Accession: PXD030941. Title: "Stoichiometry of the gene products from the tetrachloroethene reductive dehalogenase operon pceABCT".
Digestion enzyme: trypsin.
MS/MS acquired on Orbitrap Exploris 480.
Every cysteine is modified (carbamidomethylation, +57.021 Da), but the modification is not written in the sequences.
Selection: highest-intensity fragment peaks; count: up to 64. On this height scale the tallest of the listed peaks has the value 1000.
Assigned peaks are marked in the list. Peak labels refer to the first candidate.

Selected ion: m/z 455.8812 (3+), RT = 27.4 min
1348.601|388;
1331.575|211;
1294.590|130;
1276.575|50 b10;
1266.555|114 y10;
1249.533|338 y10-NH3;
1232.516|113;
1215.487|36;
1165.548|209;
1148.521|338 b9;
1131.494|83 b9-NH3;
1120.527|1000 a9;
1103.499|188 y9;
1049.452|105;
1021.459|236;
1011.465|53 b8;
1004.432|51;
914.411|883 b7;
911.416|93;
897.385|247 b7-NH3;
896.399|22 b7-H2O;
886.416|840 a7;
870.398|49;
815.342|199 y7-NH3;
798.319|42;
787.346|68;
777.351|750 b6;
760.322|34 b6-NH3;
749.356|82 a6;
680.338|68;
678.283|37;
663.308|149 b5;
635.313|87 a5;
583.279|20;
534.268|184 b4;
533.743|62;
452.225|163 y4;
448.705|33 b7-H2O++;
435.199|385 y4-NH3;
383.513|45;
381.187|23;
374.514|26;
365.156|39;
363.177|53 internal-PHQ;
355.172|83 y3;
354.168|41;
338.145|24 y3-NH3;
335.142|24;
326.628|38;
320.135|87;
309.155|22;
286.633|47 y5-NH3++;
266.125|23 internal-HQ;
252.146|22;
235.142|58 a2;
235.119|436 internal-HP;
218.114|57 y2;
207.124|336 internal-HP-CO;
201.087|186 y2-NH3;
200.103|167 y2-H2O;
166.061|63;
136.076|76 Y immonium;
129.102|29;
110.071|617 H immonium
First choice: VYRDENHPHQA
Estimated confidence: secure, 99%
Other contenders: none found
PTMs: none
Formula: C58H84N20O19
Error: -0.3 ppm
Explained intensity: 78%
Cleavages seen: 9 of 10
Cleavage: one end was not made by the enzyme
Order not shown by the fragments: R3-D4